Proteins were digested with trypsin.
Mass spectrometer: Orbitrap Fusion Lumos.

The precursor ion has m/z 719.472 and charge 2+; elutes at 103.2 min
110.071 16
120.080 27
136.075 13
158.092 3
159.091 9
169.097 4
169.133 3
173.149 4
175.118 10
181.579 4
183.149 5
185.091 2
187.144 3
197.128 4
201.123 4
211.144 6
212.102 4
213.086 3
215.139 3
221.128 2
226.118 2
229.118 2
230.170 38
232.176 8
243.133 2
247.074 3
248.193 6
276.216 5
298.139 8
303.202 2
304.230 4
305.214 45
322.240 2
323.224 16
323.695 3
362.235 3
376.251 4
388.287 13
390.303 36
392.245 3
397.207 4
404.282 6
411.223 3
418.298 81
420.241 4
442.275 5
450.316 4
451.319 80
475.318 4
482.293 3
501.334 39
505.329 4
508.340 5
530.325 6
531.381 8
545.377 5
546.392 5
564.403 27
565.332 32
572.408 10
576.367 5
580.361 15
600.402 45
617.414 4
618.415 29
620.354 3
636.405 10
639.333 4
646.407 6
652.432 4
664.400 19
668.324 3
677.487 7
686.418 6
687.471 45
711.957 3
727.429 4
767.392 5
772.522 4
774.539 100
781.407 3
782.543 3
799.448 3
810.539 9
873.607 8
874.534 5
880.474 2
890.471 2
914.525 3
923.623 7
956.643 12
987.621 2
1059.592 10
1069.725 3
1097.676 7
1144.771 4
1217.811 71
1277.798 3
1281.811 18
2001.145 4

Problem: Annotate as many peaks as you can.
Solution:
  451.319 y1
  564.403 y2
  677.487 y3
  774.539 y4
  873.607 y5
  418.298 b1
  565.332 b2
  664.400 b3
  874.534 b5
  987.621 b6
  546.392 y2-H2O
  956.643 y6-CH4SO
  501.334 b2-CH4SO
  600.402 b3-CH4SO
  810.539 b5-CH4SO
  923.623 b6-CH4SO
  390.303 a1
  636.405 a3
  687.471 p-CH4SO 2+
  305.214 whole tag

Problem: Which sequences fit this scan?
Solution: [TMTpro]-LM[Oxidation]VPLLK[TMTpro]
P(correct): 99%